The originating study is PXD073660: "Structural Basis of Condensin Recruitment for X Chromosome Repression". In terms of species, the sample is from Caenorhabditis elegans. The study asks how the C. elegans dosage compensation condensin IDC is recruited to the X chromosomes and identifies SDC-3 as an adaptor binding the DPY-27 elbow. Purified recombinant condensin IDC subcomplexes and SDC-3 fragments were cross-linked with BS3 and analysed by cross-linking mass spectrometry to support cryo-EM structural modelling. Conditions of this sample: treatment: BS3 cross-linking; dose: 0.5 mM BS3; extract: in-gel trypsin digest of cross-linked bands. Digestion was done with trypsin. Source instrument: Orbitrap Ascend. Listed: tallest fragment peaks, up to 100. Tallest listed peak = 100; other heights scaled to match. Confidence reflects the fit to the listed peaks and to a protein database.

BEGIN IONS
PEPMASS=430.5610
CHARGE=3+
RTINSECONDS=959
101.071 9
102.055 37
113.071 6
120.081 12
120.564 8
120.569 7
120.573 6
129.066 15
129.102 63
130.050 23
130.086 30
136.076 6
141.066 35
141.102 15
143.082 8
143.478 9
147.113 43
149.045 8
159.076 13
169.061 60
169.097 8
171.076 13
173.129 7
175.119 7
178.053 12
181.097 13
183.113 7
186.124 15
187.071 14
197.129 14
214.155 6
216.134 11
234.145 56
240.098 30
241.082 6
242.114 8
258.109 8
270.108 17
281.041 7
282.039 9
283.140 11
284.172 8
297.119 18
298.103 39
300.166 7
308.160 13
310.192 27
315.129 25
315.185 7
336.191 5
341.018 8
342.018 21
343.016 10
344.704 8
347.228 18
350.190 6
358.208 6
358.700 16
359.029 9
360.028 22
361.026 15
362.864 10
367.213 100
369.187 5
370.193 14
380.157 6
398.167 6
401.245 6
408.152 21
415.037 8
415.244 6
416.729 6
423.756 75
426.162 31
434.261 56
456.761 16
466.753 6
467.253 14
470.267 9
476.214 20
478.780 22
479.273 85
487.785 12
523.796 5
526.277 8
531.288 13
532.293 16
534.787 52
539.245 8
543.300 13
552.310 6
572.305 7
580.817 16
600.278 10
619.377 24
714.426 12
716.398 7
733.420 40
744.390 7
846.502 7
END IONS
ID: EGEQINK(cam)SLSK
Certainty: high, 90%
Modifications: carbamidomethylation on K7; Precursor mass error: -0.9 ppm; Intensity explained: 59%; Backbone bonds with an ion: 10 of 10; From protein: Mitotic chromosome and X-chromosome-associated protein mix-1 (mix-1, Q09591); Organism: Caenorhabditis elegans; Stretches of unproven order: none
Interpreted peaks:
147.113: y1
234.145: y2
347.228: y3
434.261: y4
619.377: y5
310.192: y5²⁺
733.420: y6
367.213: y6²⁺
846.502: y7
423.756: y7²⁺
487.785: y8²⁺
552.310: y9²⁺
580.817: y10²⁺
187.071: b2
129.102: y1-H2O
130.086: y1-NH3
216.134: y2-H2O
716.398: y6-NH3
358.208: y6-H2O²⁺
358.700: y6-NH3²⁺
415.244: y7-NH3²⁺
478.780: y8-H2O²⁺
479.273: y8-NH3²⁺
543.300: y9-H2O²⁺
572.305: y10-NH3²⁺
169.061: b2-H2O
298.103: b3-H2O
426.162: b4-H2O
539.245: b5-H2O
102.055: a1
159.076: a2
240.098: EQ-H2O internal
258.109: EQ internal
297.119: GEQ-H2O internal
300.166: NK(cam) internal
315.129: GEQ internal
101.071: imm. Q